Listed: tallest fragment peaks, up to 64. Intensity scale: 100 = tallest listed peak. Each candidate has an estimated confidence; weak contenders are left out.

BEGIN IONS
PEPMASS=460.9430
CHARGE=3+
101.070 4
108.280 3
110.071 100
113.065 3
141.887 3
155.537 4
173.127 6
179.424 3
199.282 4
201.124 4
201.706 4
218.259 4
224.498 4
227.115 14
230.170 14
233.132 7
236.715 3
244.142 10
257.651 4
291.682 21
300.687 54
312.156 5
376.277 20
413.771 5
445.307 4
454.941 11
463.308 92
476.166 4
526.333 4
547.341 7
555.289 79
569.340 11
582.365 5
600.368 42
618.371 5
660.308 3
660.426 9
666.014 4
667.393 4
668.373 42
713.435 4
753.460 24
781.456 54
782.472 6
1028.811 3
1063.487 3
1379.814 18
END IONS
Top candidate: SRPVDILHSK(+229.16) (99%)
Chemical formula: C58[13C]4H106N17[15N]O17; Calculated mass: 1379.8088 Da; Explained intensity: 80%; Source protein: Ermin (Ermn, Q5EBJ4); Position in protein: 158-167; Protein's organism: Mus musculus; Measured neutral mass: 1379.807 Da; Residues whose order the peaks leave open: S1-R2, P3-D5
Peak assignments:
y1 +K(+229.16) 376.277
y2 +S 463.308
y3 +H 600.368
y3++ 300.687
y5++ +IL 413.771
y8++ +PVD 569.340
b2 +SR 244.142
b5 +PVD 555.289
b6 +I 668.373
b7 +L 781.456
y3-H2O++ 291.682
b2-NH3 227.115
a7 753.460
precursor-H2O+++ 454.941
int. PVD 312.156
immonium H 110.071
intact tag 230.170

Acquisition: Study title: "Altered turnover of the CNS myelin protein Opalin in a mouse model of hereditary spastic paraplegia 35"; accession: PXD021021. The sample was prepared from Mus musculus. Experimental condition: material: brain myelin; mixed conditions: wild type and FA2H knockout at 6, 13 and 17 months. For digestion, trypsin was used. Mass spectrometer: LTQ Orbitrap Velos. The software merged each recognised isotope cluster into one peak at charge 1.